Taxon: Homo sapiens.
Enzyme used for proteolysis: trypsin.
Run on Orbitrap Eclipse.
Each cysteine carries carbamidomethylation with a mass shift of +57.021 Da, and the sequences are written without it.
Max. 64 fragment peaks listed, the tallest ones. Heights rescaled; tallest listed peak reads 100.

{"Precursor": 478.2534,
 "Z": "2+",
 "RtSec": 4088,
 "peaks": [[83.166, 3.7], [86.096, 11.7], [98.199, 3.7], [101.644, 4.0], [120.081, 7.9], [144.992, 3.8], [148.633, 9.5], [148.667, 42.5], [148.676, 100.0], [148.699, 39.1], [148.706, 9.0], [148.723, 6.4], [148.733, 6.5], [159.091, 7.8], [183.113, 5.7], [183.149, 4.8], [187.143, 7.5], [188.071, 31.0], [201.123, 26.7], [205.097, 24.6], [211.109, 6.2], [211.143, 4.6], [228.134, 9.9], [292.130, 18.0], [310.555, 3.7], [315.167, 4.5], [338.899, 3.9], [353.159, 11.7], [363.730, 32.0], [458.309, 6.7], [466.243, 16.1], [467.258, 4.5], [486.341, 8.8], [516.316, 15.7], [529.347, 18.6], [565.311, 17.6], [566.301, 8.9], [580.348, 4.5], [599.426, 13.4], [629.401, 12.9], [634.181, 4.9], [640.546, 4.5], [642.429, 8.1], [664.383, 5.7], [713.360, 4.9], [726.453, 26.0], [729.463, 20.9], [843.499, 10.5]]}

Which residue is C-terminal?
Tryptophan, written W.

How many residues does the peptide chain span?
Length: 8 residues.

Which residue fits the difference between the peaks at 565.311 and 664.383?
The residue matching the gap of 99.072 is valine (V), residue mass 99.068.

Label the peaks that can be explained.
mz,ion
205.097,y1
292.130,y2
565.311,b5
466.243,b4
353.159,b3
86.096,imm(L/I)
159.091,imm(W)
664.383,b6

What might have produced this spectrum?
{"NTHIVVSW": "almost certain, 98%"}

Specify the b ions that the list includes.
b3, b4, b5 and b6.